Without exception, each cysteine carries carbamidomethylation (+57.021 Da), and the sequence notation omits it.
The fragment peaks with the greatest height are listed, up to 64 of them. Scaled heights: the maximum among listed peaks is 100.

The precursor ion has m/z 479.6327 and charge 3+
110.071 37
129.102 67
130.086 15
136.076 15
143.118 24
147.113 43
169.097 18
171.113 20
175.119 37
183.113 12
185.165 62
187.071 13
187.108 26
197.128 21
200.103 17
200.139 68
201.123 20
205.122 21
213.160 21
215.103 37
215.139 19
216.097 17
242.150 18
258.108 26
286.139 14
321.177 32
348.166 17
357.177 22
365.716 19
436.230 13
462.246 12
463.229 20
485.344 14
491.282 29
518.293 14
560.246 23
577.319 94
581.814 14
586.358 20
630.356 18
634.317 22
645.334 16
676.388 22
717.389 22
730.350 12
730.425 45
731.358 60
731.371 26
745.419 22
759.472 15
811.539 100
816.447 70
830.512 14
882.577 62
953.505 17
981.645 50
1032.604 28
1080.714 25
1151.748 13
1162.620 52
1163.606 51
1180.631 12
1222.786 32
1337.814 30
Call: VDAAVVAPTKPLKK 0.99
PTMs: none
Formula: C66H117N17O18
Calculated monoisotopic mass: 1435.8762 Da
Error: +0.0 ppm
Intensity explained: 32%
Cleavages seen: 9 of 13
Precursor neutral mass: 1435.876 Da
Order taken from the database: P8-K10, P11-K13
Peaks accounted for: {"811.539": "y7", "129.102": "y1-H2O", "882.577": "y8", "981.645": "y9", "147.113": "y1", "215.103": "b2", "1222.786": "y12", "1337.814": "y13", "187.108": "a2", "258.108": "internal DAA", "1080.714": "y10", "357.177": "b4", "242.150": "internal AAV", "130.086": "y1-NH3", "286.139": "b3", "485.344": "y4", "1151.748": "y11"}

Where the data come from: In terms of species, the sample is from Nicotiana benthamiana. Recorded for this sample: material: leaf nuclear fractions and isolated Cajal bodies; extract: fluorescence-activated sorted nuclei and particles, crosslink reversed; method: label-free, Orbitrap Exploris 480, top20 HCD; pooled peak list. Proteolysis: trypsin. Peaks come from MaxQuant's processed lists, in which most multiply charged fragments are given as 1+.